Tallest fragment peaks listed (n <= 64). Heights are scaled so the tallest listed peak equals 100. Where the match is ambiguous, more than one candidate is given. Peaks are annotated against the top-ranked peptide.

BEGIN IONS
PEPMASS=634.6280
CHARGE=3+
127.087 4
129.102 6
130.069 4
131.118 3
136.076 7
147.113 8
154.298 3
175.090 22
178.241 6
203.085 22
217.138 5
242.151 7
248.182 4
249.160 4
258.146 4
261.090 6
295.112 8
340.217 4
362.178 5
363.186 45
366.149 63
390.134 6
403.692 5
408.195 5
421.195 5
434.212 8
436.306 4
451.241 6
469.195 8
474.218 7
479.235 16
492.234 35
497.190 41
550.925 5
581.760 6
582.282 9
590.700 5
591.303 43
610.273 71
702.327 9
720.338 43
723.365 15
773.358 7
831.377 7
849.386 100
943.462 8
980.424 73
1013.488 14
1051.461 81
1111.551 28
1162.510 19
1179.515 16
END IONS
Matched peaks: 147.113 y1, 363.186 y3, 492.234 y4, 591.303 y5, 720.338 y6, 849.386 y7, 980.424 y8, 1051.461 y9, 1179.515 y10, 203.085 b2, 366.149 b3, 497.190 b4, 610.273 b5, 723.365 b6, 129.102 y1-H2O, 258.146 y2-H2O, 130.069 y2-NH3^2, 474.218 y4-H2O, 702.327 y6-H2O, 831.377 y7-H2O, 175.090 a2, 469.195 a4, 582.282 a5, 242.151 int IQ, 261.090 int ME, 295.112 int YM, 390.134 int MEE, 408.195 int YMI, 479.235 int AYMI, 136.076 imm Y
Best match: MAYMIIQAMEEVESEK (very strong)
Modifications: none
Chemical formula: C81H132N18O28S3
Theoretical neutral mass: 1900.8621 Da
Precursor error: +0.1 ppm
Backbone bonds with an ion: 13 of 15
Taxon: Trichoplusia ni
Neutral mass: 1900.862 Da
Stretches of unproven order: M1-A2, S14-E15

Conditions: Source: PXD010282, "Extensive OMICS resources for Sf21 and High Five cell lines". The study's record names Spodoptera frugiperda and Trichoplusia ni. Recorded for this sample: strain: High Five; material: cells; extract: tryptic peptides, high pH reversed-phase prefractionated; method: MaxQuant Andromeda peak list, HCD FTMS. Protease for the digest: trypsin. The peak lists were processed by MaxQuant, which moves fragments of known charge to their 1+ m/z.